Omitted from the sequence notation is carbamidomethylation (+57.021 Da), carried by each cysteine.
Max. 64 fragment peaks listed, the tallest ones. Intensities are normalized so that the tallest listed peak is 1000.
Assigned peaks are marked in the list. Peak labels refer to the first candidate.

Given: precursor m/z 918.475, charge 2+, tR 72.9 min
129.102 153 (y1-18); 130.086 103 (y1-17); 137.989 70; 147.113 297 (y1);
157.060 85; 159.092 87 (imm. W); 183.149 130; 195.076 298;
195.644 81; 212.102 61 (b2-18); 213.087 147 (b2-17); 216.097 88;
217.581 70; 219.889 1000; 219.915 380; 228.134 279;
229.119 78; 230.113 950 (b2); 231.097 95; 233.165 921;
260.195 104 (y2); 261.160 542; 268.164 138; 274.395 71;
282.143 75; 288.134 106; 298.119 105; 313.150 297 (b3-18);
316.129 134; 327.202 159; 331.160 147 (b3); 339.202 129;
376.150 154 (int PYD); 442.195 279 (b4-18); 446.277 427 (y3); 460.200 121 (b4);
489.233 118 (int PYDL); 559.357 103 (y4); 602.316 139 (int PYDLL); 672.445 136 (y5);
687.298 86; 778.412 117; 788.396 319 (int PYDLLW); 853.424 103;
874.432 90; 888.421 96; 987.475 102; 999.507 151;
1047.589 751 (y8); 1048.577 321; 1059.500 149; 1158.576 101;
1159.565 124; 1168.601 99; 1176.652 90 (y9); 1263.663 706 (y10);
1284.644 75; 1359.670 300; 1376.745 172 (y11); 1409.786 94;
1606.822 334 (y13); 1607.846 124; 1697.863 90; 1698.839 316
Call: TQTELSEPYDLLWLK [0.99]
Formula: C85H130N18O27
Monoisotopic mass: 1834.9353 Da
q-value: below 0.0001
From protein: LD38503p (Dmel\CG4942, Q9VST8)
Species: Drosophila melanogaster

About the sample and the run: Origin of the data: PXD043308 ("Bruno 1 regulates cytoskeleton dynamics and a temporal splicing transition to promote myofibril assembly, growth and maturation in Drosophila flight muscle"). The sample under study is from Drosophila melanogaster. Experimental condition: material: flight muscle. Peptides were produced with trypsin as the protease. For these measurements the instrument was Q Exactive HF and fragmentation was done by HCD.